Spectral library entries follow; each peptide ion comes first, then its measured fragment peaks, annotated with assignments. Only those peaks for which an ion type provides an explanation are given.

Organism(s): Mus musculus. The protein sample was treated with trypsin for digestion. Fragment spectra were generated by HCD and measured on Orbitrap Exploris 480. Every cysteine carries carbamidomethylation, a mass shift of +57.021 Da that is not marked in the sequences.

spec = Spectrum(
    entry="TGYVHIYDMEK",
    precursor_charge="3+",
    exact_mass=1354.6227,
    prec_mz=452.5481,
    mass=[110.071, 129.102, 130.086, 131.081, 136.076, 147.113, 159.076, 258.145, 276.156, 407.195, 457.219, 468.217, 522.222, 529.241, 685.286, 798.369, 935.428],
    y=[100, 96, 54, 20, 75, 77, 17, 21, 12, 18, 18, 35, 16, 15, 33, 33, 21],
    ann=["immonium H", "y1-H2O", "y1-NH3", "a2", "immonium Y", "y1", "b2", "y2-H2O", "y2", "y3", "GYVH internal", "y7++", "y4", "HIYD internal", "y5", "y6", "y7"]
)
Probability correct: 0.99

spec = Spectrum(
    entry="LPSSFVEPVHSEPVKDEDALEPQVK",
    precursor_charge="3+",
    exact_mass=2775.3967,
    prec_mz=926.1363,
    mass=[110.071, 120.080, 129.102, 147.112, 157.097, 183.149, 185.092, 211.144, 226.119, 229.119, 246.181, 254.113, 272.124, 298.176, 325.186, 367.198, 385.207, 419.190, 471.292, 518.260, 550.259, 582.320, 600.333, 631.351, 636.321, 647.307, 713.416, 734.390, 760.390, 784.460, 888.443, 899.485, 910.956, 1009.016, 1028.526, 1064.533, 1073.541, 1123.076, 1143.549, 1153.565, 1196.588, 1240.116, 1240.622, 1271.661, 1283.637, 1467.774],
    y=[16, 7, 16, 12, 9, 24, 13, 17, 25, 6, 14, 13, 10, 9, 16, 7, 7, 12, 100, 11, 12, 7, 10, 6, 8, 14, 6, 13, 9, 14, 17, 7, 13, 42, 8, 12, 17, 19, 15, 6, 13, 11, 21, 8, 26, 18],
    ann=["immonium H", "immonium F", "y1-H2O", "y1", "PS-CO internal", "a2", "PS internal", "b2", "PQ internal", "VE internal", "y2", "PSS-H2O internal", "PSS internal", "b3", "PQV internal", "b4-H2O", "b4", "PSSF internal", "y4", "PSSFV internal", "PVHSE internal", "y5-H2O", "y5", "b6", "y11++", "PSSFVE internal", "y6", "y13++", "b7", "y7", "y24+++", "y8", "y16++", "y18++", "y9", "y19-H2O++", "y19++", "y20++", "y10", "b21++", "y21++", "y22++", "y22++ M+1", "y11", "y23++", "y13"]
)
Probability correct: 0.99

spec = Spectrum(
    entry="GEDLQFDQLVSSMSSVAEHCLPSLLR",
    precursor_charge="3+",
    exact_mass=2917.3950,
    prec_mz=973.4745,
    mass=[110.072, 120.081, 175.119, 187.072, 201.123, 229.119, 242.151, 244.092, 284.088, 302.098, 357.175, 387.187, 391.159, 415.181, 504.244, 543.232, 585.371, 698.462, 843.927, 858.484, 887.437, 936.971, 937.468, 993.516, 995.550, 1115.060, 1124.589, 1188.583, 1195.618, 1381.727, 1468.765, 1773.870],
    y=[10, 33, 19, 35, 32, 16, 15, 23, 9, 100, 27, 24, 28, 28, 19, 12, 50, 14, 15, 23, 39, 21, 41, 18, 33, 11, 17, 20, 35, 11, 20, 18],
    ann=["immonium H", "immonium F", "y1", "b2", "SL internal", "DL internal", "LQ internal", "DQ internal", "b3-H2O", "b3", "DLQ internal", "a4", "QFD internal", "b4", "DLQF internal", "b5", "y5", "y6", "y15++", "y7", "y16++", "y17++", "y17++ M+1", "y18++", "y8", "y20++", "y9", "y21++", "y10", "y12", "y13", "y16"]
)
Probability correct: 0.99